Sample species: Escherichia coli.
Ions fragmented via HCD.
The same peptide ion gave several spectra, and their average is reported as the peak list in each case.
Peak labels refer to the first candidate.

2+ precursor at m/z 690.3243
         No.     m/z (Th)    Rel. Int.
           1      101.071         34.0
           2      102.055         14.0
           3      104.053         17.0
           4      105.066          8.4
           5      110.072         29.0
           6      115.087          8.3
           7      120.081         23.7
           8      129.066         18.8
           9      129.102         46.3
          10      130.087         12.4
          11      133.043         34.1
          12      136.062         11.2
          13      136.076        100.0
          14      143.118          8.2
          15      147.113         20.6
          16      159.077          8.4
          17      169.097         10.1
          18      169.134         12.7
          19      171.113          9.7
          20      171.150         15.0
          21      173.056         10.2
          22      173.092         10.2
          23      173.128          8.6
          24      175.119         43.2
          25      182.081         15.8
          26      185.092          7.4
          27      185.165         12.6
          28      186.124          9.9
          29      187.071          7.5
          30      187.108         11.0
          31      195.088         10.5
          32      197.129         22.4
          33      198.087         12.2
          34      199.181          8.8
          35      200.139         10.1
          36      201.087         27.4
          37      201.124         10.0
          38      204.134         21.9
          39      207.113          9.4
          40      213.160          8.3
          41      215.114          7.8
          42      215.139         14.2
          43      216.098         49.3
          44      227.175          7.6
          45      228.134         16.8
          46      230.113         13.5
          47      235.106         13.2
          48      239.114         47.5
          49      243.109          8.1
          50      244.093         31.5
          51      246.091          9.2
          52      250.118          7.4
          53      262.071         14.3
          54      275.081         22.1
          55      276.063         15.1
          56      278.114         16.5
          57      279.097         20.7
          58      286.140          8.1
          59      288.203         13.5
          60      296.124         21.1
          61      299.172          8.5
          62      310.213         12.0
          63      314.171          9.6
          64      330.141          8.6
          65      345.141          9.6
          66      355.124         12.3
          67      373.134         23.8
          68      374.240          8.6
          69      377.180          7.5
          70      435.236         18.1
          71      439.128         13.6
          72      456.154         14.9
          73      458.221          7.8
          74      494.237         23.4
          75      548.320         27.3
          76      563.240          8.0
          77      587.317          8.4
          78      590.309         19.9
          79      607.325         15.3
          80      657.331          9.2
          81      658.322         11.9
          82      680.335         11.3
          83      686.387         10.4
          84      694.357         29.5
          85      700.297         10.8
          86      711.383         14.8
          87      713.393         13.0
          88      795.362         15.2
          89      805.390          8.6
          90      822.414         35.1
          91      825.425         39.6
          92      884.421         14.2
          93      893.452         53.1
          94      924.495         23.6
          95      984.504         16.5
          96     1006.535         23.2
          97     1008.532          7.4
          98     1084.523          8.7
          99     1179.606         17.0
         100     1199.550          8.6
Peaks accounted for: y1+ +Y (182.081) | y2+ +N (296.124) | y3+ +C(cam) (456.154) | b2+ +TH (239.114) | b4+ +PV (435.236) | b5+ +I (548.320) | b6+ +Y (711.383) | b7+ +N (825.425) | b8+ +V (924.495) | b9+ +C(cam) (1084.523) | y2-H2O+ (278.114) | y2-NH3+ (279.097) | y3-NH3+ (439.128) | internal-PVI (310.213) | internal-YNV (377.180) | internal-PVIYN (587.317) | internal-PVIYNV (686.387) | Imm-H (110.072) | Imm-C(cam) (133.043) | Imm-Y (136.076)
Putative peptide: THPVIYNVC(cam)NY 0.99
Formula: C62H90N16O18S
Protein match: Dipeptidyl carboxypeptidase (dcp, P24171)
Protein positions: 439-449
Species: Escherichia coli
Order not fixed by the main ion series: T1-H2, P3-V4